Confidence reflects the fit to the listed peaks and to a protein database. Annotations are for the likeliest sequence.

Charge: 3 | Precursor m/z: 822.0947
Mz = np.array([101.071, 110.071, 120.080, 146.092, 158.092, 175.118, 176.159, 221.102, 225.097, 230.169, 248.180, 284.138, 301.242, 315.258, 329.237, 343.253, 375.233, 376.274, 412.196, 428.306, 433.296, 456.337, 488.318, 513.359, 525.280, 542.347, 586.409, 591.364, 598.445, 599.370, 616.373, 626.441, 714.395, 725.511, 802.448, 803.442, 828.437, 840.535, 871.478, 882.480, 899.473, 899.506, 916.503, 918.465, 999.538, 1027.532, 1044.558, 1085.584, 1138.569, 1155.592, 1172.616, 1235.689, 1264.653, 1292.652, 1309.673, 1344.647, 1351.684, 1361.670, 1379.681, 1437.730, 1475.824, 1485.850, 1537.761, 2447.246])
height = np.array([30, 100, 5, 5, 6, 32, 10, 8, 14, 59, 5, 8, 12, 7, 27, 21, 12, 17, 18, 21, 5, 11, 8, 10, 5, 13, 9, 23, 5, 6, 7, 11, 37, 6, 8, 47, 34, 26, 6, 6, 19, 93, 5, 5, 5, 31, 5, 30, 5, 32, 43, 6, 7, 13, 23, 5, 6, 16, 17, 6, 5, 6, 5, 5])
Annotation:
101.07 → immonium Q
110.07 → immonium H
158.09 → y1-NH3
175.12 → y1
225.10 → internal HS
230.17 → tag ion
284.14 → internal WP
301.24 → a1
329.24 → b1
375.23 → y3
412.20 → internal PWQ
428.31 → b2
488.32 → y4
525.28 → internal PWQI
542.35 → b3
599.37 → b4
616.37 → y5
714.40 → b5
802.45 → y6
828.44 → b6
871.48 → a7
882.48 → y7-NH3
899.47 → b7
899.51 → y7
999.54 → a8
1027.53 → b8
1085.58 → y8
1138.57 → b9-NH3
1155.59 → b9
1172.62 → y9
1264.65 → a10
1292.65 → b10
1309.67 → y10
1351.68 → a11
1361.67 → b11-H2O
1379.68 → b11
1437.73 → y11
First choice: [+229.1629]-VVNGDNAQQHSWPWQISLR
Confidence in the match: 99%
PTMs: a TMT 6/10/11-plex tag on the N-terminus; Intensity explained: 75%; Bonds covered: 17 of 18; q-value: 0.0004; From protein: Peptidase S1 domain-containing protein (NEMVEDRAFT_v1g105779, A7S5Y0); Position in protein: 2-20; Species: Nematostella vectensis; Observed mass: 2463.262 Da; Order not fixed by the main ion series: S17-L18

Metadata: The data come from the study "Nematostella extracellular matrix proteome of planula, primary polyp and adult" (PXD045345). Organism: Nematostella vectensis. Sample details: material: decellularized mesoglea (extracellular matrix). The digestion used trypsin. Data acquired on Q Exactive.